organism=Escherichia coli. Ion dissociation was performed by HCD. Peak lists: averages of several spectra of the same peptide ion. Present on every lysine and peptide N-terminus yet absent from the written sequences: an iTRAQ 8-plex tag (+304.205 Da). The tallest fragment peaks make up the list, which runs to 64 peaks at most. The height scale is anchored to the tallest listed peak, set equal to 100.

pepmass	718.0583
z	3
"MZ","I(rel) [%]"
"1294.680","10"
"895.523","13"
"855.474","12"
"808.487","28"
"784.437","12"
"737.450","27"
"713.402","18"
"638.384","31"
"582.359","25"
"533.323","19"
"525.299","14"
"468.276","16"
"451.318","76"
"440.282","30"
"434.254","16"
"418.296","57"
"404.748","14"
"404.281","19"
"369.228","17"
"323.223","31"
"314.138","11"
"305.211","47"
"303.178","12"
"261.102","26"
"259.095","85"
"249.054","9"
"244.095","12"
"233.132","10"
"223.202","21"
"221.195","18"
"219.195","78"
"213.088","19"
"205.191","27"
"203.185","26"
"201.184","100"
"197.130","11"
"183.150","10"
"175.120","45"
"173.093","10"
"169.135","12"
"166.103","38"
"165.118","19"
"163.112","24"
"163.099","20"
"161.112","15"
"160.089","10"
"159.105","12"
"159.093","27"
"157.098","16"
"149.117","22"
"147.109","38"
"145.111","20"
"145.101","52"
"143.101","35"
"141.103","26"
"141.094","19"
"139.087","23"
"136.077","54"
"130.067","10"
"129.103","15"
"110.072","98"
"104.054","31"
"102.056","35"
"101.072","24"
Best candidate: YGIVASTETAAAMMK
Conf.: 0.99
Mods: only the fixed ones
Elemental formula: C80[13C]14H158N22[15N]2O28S2
Monoisotopic mass: 2151.1529 Da
Backbone bonds with an ion: 11 of 14
Protein: Inducible lysine decarboxylase (cadA, P0A9H3)
Location: 403-417
Order not shown by the fragments: T7-A10
Explained peaks:
mz,ion
451.318,y1
136.077,immonium Y
305.211,whole tag
102.056,immonium E
638.384,b3
104.054,immonium M
440.282,a1
808.487,b5
737.450,b4
582.359,y2
713.402,y3
468.276,b1
525.299,b2
895.523,b6
784.437,y4
855.474,y5